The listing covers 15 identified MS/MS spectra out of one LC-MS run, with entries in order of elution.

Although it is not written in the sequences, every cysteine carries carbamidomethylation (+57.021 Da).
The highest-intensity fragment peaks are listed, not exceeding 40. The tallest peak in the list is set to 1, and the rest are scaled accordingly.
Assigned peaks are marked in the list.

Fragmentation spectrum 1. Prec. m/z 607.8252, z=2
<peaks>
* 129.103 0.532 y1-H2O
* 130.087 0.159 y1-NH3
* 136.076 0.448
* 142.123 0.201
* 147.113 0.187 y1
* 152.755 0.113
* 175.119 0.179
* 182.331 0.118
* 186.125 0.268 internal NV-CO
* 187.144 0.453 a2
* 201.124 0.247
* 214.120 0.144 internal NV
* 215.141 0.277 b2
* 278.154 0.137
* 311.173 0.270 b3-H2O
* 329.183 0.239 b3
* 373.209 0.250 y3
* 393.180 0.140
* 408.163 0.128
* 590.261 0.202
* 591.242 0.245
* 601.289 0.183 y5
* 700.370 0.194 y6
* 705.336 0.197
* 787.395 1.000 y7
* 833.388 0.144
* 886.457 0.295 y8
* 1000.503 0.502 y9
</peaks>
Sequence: LTNVSVNNPEK
Confidence in the match: near certain, 99%
Chemical formula: C51H87N15O19; Error: +4.6 ppm; Backbone bonds with an ion: 7 of 10

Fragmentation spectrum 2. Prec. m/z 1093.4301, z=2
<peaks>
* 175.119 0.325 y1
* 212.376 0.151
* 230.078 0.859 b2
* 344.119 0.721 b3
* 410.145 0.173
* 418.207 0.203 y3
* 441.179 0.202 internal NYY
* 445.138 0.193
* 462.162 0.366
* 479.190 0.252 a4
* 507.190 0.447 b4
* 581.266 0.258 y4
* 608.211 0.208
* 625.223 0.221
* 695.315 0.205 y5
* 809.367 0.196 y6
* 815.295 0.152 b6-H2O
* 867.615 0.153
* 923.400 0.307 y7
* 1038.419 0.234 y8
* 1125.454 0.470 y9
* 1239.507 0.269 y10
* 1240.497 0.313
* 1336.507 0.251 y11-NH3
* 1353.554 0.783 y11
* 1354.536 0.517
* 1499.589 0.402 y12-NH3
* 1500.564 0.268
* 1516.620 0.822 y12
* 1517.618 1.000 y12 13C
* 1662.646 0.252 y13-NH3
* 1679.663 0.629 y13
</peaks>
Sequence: DNNYYYNNSDNNNYNER
Confidence in the match: near certain, 99%
Chemical formula: C90H120N28O37; Error: +4.0 ppm; Backbone bonds with an ion: 14 of 16

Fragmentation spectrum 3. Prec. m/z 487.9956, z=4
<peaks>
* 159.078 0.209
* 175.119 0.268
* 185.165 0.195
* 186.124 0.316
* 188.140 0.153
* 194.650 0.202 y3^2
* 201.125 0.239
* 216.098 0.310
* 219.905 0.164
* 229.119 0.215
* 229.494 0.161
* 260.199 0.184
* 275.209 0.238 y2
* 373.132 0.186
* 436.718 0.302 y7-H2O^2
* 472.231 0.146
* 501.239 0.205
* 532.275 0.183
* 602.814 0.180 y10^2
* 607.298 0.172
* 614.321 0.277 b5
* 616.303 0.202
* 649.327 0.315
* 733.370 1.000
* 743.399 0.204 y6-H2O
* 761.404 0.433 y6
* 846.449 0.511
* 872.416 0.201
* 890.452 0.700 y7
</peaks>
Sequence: IKNEEMTNVEEEDIKK
Confidence in the match: very likely, 90%
Chemical formula: C81H137N21O32S; Error: +3.8 ppm; Backbone bonds with an ion: 6 of 15

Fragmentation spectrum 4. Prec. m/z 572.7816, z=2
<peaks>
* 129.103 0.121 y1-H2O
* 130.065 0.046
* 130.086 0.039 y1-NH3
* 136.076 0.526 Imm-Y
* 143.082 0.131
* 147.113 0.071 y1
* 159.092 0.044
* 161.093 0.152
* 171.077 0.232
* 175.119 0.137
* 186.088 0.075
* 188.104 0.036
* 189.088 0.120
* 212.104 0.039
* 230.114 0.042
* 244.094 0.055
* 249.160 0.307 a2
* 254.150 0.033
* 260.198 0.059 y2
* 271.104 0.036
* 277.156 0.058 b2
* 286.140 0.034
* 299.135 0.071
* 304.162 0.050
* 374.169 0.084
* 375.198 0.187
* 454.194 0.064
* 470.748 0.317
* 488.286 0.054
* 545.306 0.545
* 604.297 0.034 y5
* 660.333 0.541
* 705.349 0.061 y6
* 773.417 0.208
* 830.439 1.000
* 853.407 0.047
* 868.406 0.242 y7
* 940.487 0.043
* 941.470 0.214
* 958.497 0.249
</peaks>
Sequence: YIYTNDDLK
Confidence in the match: near certain, 99%
Chemical formula: C52H77N11O18; Error: +3.4 ppm; Backbone bonds with an ion: 5 of 8

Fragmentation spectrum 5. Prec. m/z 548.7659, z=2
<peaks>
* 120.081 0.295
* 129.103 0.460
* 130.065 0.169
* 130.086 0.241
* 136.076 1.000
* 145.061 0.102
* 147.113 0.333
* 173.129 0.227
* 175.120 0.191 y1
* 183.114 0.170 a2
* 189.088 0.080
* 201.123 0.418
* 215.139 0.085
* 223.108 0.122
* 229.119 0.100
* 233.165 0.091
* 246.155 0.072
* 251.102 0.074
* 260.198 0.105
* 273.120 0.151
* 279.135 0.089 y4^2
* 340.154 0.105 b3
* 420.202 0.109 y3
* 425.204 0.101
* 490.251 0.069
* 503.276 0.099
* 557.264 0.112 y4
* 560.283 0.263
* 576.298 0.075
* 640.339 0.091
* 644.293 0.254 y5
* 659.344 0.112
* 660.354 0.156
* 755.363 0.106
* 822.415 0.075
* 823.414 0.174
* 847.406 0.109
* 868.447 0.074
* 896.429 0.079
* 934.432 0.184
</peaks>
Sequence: [Gln->pyro-Glu]-QVELSHMNR
Confidence in the match: very likely, 90%
Chemical formula: C45H73N15O15S; Error: +3.8 ppm; Backbone bonds with an ion: 5 of 8

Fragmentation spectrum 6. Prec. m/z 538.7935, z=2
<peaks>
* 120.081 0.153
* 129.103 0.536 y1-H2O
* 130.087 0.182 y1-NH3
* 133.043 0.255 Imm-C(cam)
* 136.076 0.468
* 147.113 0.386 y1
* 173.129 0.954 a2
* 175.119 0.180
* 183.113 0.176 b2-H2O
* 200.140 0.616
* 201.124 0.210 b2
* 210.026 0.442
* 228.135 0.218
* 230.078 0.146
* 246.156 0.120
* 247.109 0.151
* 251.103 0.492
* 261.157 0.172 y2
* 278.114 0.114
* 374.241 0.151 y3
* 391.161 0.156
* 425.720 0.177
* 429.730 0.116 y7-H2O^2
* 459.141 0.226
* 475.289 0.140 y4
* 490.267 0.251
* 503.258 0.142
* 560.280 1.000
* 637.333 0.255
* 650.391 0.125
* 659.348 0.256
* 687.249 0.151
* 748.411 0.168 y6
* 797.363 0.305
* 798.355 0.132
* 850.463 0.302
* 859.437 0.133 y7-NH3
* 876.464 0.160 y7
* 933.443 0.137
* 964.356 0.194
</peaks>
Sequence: SIQCITLNK
Confidence in the match: near certain, 99%
Chemical formula: C45H81N13O15S; Error: +2.7 ppm; Backbone bonds with an ion: 6 of 8

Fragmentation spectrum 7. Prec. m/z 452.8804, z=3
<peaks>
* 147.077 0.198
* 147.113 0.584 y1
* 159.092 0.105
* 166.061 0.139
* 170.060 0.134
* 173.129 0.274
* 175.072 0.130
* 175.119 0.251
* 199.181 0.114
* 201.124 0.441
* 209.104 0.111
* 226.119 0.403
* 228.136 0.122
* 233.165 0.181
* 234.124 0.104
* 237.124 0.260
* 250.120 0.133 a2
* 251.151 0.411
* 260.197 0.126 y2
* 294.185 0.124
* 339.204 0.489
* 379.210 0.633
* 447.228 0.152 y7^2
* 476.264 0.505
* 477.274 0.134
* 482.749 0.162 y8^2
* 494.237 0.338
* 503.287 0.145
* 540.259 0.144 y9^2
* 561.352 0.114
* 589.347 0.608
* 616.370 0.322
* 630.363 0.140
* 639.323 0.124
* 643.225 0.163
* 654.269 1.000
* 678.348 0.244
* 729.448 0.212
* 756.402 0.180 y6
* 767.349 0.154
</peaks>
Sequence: NYDAHFYDALK
Confidence in the match: very likely, 90%
Chemical formula: C63H85N15O19; Error: +3.5 ppm; Backbone bonds with an ion: 6 of 10
Probably co-isolated: IHPQIICDGFR [z=3] - y1 175.119, b2 251.151, y3 379.210, b4 476.264, y4 494.237, b5 589.347, y5 654.269, y6 767.349

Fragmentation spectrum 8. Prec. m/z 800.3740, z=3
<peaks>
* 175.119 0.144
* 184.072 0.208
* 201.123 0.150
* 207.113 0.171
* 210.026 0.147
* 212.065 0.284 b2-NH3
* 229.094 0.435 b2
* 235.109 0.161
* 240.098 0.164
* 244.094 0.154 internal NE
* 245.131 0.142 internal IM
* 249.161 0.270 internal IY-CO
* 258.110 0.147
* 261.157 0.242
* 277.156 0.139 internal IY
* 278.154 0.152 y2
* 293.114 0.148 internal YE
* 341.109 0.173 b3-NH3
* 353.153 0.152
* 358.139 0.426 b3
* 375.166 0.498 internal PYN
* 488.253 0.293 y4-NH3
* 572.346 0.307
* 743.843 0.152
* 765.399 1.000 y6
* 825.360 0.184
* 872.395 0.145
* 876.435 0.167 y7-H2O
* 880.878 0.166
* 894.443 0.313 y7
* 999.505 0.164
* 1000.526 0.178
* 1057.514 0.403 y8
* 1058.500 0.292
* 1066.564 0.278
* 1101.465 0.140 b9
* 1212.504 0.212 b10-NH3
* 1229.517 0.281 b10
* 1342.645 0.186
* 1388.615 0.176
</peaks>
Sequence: NNEITNHYDQIYEPYNIMK
Confidence in the match: very likely, 90%
Chemical formula: C106H155N27O35S; Error: +4.3 ppm; Backbone bonds with an ion: 8 of 18

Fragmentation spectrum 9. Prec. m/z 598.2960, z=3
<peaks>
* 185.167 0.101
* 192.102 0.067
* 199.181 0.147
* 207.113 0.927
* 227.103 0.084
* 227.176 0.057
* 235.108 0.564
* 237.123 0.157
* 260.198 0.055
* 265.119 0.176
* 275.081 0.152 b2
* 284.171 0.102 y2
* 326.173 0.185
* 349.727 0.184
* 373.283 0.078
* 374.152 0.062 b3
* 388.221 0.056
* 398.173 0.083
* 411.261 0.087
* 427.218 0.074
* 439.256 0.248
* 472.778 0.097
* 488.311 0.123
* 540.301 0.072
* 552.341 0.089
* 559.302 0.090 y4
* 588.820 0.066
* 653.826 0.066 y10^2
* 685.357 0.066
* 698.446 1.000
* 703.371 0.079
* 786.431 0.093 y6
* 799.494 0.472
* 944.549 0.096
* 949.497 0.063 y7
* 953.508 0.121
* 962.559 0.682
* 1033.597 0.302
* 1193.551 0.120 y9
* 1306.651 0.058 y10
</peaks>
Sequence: NCVILDEYNLFQHK
Confidence in the match: very likely, 90%
Chemical formula: C80H121N21O24S; Error: +2.7 ppm; Backbone bonds with an ion: 8 of 13

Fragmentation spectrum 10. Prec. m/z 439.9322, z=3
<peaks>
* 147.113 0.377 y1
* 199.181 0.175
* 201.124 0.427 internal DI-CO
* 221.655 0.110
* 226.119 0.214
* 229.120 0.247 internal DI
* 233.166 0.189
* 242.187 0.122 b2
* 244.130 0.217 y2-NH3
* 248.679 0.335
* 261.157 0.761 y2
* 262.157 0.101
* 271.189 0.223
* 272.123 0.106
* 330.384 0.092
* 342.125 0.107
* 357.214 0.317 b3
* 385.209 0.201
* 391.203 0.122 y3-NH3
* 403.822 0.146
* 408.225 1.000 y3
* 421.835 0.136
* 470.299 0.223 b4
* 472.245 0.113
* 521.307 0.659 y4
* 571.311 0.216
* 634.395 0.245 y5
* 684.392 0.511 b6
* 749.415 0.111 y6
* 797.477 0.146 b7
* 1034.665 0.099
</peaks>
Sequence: LKDIVDIIFNK
Confidence in the match: near certain, 99%
Chemical formula: C62H104N14O17; Error: +3.3 ppm; Backbone bonds with an ion: 9 of 10

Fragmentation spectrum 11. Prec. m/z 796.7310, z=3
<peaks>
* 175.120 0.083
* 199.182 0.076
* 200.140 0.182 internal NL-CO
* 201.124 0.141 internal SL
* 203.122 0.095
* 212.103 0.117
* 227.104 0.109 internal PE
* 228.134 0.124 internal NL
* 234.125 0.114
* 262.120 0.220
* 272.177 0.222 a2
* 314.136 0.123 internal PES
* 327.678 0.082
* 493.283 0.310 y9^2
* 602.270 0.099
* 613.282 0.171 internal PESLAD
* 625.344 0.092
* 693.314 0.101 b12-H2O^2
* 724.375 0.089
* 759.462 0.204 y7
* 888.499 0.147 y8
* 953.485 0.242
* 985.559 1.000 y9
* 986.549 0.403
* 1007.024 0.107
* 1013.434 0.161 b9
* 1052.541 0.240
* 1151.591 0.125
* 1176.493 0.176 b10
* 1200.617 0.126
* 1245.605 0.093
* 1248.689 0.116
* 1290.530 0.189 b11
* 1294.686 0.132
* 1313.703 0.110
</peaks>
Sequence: WIGSHESDTYNLPESLADLLK
Confidence in the match: very likely, 90%
Chemical formula: C107H162N26O36; Error: +2.8 ppm; Backbone bonds with an ion: 6 of 20

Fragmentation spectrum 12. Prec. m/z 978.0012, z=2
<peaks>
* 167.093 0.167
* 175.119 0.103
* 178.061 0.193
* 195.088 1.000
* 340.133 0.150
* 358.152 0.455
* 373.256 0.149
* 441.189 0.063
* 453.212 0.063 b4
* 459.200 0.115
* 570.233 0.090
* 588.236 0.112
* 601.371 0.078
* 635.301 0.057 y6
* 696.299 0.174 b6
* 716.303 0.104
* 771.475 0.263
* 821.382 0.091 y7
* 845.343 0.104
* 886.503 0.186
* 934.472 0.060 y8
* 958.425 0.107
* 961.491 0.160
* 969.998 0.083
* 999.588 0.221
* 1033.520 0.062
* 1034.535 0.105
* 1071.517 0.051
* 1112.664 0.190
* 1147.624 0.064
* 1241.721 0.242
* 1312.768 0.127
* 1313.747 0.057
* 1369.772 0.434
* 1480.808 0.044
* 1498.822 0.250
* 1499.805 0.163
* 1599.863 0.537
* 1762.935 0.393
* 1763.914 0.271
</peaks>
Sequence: [Gln->pyro-Glu]-QNNLNELIVLWSGNTEK
Confidence in the match: very likely, 90%
Chemical formula: C86H135N23O29; Error: +4.2 ppm; Backbone bonds with an ion: 5 of 16

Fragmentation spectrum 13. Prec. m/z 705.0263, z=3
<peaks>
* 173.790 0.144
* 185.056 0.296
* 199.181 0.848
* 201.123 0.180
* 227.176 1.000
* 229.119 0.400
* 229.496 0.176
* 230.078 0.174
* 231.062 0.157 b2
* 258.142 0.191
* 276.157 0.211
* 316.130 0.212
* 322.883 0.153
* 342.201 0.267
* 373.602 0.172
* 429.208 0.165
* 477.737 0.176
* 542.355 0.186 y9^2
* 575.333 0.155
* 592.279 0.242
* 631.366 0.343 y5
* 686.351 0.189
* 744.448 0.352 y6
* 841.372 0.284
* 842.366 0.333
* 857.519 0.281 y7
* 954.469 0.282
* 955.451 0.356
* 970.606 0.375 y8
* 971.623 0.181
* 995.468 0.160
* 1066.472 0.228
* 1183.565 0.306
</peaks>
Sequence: DDNENNDNVLLILHSFIK
Confidence in the match: very likely, 90%
Chemical formula: C92H145N25O32; Error: +3.9 ppm; Backbone bonds with an ion: 6 of 17

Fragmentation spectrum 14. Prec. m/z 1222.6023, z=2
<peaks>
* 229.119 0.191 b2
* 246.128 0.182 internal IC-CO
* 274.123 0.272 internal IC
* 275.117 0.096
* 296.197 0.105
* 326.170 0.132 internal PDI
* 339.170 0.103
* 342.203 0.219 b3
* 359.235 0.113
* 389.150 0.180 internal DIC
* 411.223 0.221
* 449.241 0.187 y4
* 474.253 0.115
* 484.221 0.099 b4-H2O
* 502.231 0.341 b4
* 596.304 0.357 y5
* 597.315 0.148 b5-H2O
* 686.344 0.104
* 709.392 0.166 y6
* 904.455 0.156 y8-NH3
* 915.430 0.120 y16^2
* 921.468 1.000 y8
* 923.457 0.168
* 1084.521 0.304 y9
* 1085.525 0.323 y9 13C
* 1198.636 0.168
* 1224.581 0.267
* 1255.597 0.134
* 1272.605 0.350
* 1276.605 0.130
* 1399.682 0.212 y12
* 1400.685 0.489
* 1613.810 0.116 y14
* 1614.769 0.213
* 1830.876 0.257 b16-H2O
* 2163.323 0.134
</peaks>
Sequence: IDICLSETISDLYPDIFNTSK
Confidence in the match: near certain, 99%
Chemical formula: C108H170N24O38S; Error: +2.9 ppm; Backbone bonds with an ion: 11 of 20

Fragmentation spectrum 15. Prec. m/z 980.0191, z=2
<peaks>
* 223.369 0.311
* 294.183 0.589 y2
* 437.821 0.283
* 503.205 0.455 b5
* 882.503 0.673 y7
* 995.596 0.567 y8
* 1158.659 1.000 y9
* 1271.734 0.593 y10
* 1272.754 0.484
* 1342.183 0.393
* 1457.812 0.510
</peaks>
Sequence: DTTNANALYLYALQIFK
Confidence in the match: very likely, 90%
Chemical formula: C91H139N21O27; Error: +4.4 ppm; Backbone bonds with an ion: 6 of 16

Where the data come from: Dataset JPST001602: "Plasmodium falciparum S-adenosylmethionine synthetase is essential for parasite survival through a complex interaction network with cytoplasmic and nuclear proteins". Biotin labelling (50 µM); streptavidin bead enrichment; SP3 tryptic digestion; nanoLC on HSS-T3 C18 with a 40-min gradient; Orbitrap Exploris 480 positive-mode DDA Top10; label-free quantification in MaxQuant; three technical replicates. Sample details: organism: Plasmodium falciparum; strain: NF54; extract: streptavidin pull-down of biotinylated proteins; method: nanoLC-MS/MS Orbitrap Exploris 480 DDA positive mode. Proteolysis: trypsin. Fragmented by HCD.